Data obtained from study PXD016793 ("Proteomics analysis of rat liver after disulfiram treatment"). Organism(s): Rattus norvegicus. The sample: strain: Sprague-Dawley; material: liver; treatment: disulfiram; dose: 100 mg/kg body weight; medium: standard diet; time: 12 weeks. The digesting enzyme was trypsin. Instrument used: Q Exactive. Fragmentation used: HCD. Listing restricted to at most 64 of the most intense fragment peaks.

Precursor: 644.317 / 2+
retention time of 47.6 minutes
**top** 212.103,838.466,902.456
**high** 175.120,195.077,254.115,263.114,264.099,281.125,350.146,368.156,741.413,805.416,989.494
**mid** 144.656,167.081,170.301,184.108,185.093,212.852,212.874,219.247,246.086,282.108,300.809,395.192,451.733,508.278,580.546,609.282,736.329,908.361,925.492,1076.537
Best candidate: NPSSPPVVDTM(+15.99)K (confident)
Modified residues: oxidation on M11 | Formula: C54H90N14O20S | Bonds covered: 6 of 11 | Measured neutral mass: 1286.619 Da | Residues the ladder does not order: N1-P2, P6-V7, V8-D9, T10-K12
Fragment ions:
167.081	int(PS-H2O)
184.108	a2
185.093	int(PS)
195.077	b2-NH3
212.103	b2
281.125	b3-H2O
282.108	b3-NH3
368.156	b4-H2O
395.192	y3
451.733	y8++
508.278	int(PPVVD)
609.282	y5
741.413	y7-CH4SO
805.416	y7
838.466	y8-CH4SO
902.456	y8
925.492	y9-CH4SO
989.494	y9
1076.537	y10